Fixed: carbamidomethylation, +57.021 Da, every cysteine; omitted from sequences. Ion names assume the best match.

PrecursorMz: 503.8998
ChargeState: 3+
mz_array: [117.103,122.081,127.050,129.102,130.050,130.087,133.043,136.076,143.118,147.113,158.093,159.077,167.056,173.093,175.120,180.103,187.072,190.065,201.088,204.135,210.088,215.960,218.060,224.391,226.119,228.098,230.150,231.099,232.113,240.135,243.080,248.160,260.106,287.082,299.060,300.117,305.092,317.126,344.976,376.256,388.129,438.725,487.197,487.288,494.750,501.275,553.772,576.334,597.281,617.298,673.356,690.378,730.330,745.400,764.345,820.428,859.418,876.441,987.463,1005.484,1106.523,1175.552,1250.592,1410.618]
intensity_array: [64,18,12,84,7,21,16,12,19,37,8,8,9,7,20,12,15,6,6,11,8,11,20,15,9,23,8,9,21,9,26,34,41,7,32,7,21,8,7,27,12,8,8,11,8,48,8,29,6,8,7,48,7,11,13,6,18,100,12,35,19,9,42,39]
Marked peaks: 129.102 [y1-H2O] | 130.087 [y1-NH3] | 133.043 [immonium C(cam)] | 147.113 [y1] | 159.077 [int. EG-CO] | 173.093 [int. AE-CO] | 187.072 [int. EG] | 190.065 [int. CG-CO] | 201.088 [int. AE] | 218.060 [int. CG] | 230.150 [y2-H2O] | 231.099 [int. TE] | 232.113 [a2] | 248.160 [y2] | 260.106 [b2] | 287.082 [int. CGS-H2O] | 305.092 [int. CGS] | 317.126 [b3] | 376.256 [y3] | 438.725 [y8++] | 487.197 [b5-H2O] | 487.288 [y4-H2O] | 553.772 [y10++] | 576.334 [y5] | 597.281 [y11++] | 673.356 [y6-NH3] | 690.378 [y6] | 859.418 [y8-NH3] | 876.441 [y8] | 1005.484 [y9] | 1106.523 [y10] | 1175.552 [y11-H2O] | 1250.592 [y12] | 1410.618 [y13]
Candidate sequences:
  VCGSTEGENAEKTK, 0.99
Monoisotopic mass: 1508.6777 Da
Mass error: -0.1 ppm
Bond coverage: 11 of 13
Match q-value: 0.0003
Protein: Protein SCP160 (SCP160, P06105)
Position in protein: 1066-1079

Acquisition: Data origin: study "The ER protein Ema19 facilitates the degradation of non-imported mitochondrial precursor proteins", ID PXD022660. The study's record names Chlamydomonas reinhardtii and Saccharomyces cerevisiae. The study asks how the ER membrane protein Ema19 affects the fate of mitochondrial precursor proteins that fail to be imported in yeast. Sample conditions: material: cell lysate; medium: full medium with 2% glucose; extract: GFP-Trap co-immunoprecipitation, on-bead tryptic digest. Peptides were generated by digestion with trypsin. The spectra were recorded on Q Exactive HF. Multiply charged fragments may be listed at their singly charged m/z, since the data were charge-deconvoluted.